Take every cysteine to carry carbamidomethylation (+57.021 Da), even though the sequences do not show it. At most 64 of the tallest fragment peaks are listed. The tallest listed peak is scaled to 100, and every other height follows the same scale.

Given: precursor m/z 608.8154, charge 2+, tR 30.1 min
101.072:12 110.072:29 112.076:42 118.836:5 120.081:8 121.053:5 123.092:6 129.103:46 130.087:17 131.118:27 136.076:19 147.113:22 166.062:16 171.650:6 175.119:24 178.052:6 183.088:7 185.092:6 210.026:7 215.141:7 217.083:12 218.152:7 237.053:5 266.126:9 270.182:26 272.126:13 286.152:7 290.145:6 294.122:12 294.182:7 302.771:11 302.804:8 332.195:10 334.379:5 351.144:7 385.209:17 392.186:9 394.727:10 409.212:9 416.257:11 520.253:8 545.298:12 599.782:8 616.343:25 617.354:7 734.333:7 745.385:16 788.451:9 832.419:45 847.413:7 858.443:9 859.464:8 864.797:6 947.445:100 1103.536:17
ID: LK(+27.99)DSEAELQR
Confidence: leaning, 70%
Also possible: (+27.99)-LKDSEAELQR (doubtful, 20%)
The fragments leave the site open.
Assigned peaks (best match): 175.119 y1 +R, 616.343 y5, 745.385 y6 +E, 832.419 y7 +S, 947.445 y8 +D, 1103.536 y9 +K(+27.99), 270.182 b2 +LK(+27.99), 385.209 b3 +D, 286.152 y2-NH3, 101.072 imm Q

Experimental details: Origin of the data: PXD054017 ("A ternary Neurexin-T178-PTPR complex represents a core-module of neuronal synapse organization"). The study's record names Mus musculus and Rattus norvegicus. Proteolysis was carried out with trypsin. Ions fragmented via HCD.